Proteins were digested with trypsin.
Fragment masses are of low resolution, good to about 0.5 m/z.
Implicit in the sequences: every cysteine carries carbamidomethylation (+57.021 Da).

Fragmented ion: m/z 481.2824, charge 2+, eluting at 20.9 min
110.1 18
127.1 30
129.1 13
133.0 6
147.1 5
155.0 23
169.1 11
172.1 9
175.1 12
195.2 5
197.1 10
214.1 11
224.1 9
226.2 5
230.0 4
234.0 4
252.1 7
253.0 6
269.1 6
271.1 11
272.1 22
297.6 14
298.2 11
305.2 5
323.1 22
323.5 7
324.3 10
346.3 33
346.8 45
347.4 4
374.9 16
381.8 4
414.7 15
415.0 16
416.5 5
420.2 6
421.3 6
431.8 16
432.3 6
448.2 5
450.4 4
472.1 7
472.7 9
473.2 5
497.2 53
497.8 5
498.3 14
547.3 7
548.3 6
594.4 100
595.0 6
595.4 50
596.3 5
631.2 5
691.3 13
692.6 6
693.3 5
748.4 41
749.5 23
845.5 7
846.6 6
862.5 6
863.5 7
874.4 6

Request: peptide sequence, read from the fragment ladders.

The neutral mass is 960.550 Da for the 2+ precursor at m/z 481.2824.

Take water plus a proton (19.018) as the start and read the y series from the C-terminus:
y1 175.1: +156.1 = R
y2 272.1: +97.0 = P
y4 497.2: +225.1 = possibly K/Q + P
y5 594.4: +97.2 = P
y6 691.3: +96.9 = P
y7 748.4: +57.1 = G
y8 862.5: +114.1 = N
End of the y ladder to MH+: 99.1 = V

b ladder, read from the N-terminal end, beginning with a proton (1.007):
b2 214.1: +213.1 = possibly G + R, or N + V
b3 271.1: +57.0 = G

These singly charged ions give only part of the sequence: VNGPP(225.1 Da)PR.

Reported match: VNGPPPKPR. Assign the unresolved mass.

The gap of 225.1 is PK, calculated 225.148.
Total: 960.550 Da calculated, 960.550 Da from the precursor.

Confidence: 0.99
Peak assignments: 594.4 -> y5; 497.2 -> y4; 748.4 -> y7; 346.3 -> y6++; 749.5 -> y7 M+1; 272.1 -> y2; 431.8 -> y8++; 374.9 -> y7++; 297.6 -> y5++; 691.3 -> y6; 175.1 -> y1; 214.1 -> b2; 271.1 -> b3; 197.1 -> b2-NH3; 845.5 -> y8-NH3; 862.5 -> y8; 448.2 -> b5-NH3